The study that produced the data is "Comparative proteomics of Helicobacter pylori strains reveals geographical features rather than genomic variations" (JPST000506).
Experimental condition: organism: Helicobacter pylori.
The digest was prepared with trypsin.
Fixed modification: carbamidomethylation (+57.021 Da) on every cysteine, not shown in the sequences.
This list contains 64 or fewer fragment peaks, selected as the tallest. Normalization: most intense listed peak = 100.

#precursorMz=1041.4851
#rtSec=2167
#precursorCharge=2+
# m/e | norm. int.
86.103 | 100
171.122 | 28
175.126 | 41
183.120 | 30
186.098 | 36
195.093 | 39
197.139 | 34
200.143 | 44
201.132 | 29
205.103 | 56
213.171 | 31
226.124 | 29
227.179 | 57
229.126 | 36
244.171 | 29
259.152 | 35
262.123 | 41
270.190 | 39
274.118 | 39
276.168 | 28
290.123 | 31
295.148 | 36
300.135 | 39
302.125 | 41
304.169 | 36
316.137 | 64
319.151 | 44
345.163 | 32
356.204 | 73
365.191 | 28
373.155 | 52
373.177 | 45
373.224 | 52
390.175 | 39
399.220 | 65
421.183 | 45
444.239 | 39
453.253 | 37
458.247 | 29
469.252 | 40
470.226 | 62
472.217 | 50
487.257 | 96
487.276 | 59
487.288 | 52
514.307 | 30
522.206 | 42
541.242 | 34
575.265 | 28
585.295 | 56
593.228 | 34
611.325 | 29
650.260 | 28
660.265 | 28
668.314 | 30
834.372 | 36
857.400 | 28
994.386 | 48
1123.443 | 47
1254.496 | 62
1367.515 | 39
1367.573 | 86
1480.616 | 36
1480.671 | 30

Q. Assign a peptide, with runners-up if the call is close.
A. ANFGVLIIMECMTDNPTR
Probability: 99%

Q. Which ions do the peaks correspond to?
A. 276.168 (y2), 373.224 (y3), 487.257 (y4), 834.372 (y7), 994.386 (y8), 1123.443 (y9), 1254.496 (y10), 1367.573 (y11), 390.175 (b4), 1480.671 (b13), 469.252 (y4-H2O), 470.226 (y4-NH3), 373.155 (b4-NH3), 472.217 (b5-NH3), 585.295 (b6-NH3)